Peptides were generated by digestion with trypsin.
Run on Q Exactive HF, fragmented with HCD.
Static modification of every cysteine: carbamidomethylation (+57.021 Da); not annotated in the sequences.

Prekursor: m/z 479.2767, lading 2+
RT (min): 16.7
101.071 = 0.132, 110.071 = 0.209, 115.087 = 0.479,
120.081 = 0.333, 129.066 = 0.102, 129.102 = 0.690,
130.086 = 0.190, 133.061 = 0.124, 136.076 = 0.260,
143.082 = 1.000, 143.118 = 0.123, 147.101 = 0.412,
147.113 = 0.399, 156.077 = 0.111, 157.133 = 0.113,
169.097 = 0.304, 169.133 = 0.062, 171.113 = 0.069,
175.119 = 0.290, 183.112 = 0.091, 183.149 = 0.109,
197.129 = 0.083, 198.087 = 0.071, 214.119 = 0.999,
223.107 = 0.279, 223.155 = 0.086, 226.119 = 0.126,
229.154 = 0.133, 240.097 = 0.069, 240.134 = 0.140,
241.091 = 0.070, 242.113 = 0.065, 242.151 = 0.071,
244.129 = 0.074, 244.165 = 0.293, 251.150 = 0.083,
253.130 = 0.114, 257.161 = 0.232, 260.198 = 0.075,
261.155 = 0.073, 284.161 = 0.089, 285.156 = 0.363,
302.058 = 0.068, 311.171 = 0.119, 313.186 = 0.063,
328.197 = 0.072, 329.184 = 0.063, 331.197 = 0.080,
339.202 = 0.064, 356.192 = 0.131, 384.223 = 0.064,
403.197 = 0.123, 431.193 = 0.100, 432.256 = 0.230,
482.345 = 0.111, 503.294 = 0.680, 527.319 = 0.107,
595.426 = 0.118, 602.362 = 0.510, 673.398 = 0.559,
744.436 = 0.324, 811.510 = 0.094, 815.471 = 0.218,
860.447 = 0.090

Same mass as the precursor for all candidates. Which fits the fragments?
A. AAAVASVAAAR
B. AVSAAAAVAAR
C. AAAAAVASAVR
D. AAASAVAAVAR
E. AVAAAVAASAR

Choice C, AAAAAVASAVR. The b and y ions that match come to 7 for A, 3 for B, 11 for C, 5 for D and 5 for E.

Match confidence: high, 99%
Identified fragments: 143.082 b2; 214.119 b3; 503.294 y5; 673.398 y7; 602.362 y6; 115.087 a2; 285.156 b4; 744.436 y8; 175.119 y1; 257.161 y2-NH3; 432.256 y4; 815.471 y9; 356.192 b5; 143.118 AV-CO internal; 328.197 y3-NH3; 242.151 AAV internal; 171.113 AV internal; 313.186 AAAV internal; 329.184 AVAS internal